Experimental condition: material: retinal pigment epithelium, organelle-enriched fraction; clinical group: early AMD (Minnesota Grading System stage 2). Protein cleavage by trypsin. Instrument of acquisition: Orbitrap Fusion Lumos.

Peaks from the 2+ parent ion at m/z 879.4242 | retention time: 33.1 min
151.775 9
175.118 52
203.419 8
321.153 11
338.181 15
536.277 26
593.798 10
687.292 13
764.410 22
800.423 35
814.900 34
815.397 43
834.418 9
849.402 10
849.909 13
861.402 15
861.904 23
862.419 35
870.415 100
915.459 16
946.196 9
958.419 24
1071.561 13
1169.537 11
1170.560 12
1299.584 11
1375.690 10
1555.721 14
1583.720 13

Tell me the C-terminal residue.
Arginine [R].

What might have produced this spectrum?
EGQKEDRDVLSYYR
Confidence: 0.99

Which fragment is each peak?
[(175.12, "y1+"), (321.15, "y2-NH3+"), (338.18, "y2+"), (536.28, "y8++"), (593.80, "y9++"), (687.29, "b6+"), (800.42, "y6+"), (814.90, "y13++"), (815.40, "y13++ isotope"), (870.42, "precursor-H2O++"), (915.46, "y7+"), (958.42, "b8+"), (1071.56, "y8+"), (1169.54, "y9-NH3+"), (1170.56, "b10+"), (1583.72, "b13+")]

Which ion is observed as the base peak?
The m/z 870.415 peak is precursor-H2O++, meaning the whole peptide after loss of water.

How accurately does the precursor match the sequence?
Theory gives m/z 879.4263; the error is then -2.4 ppm.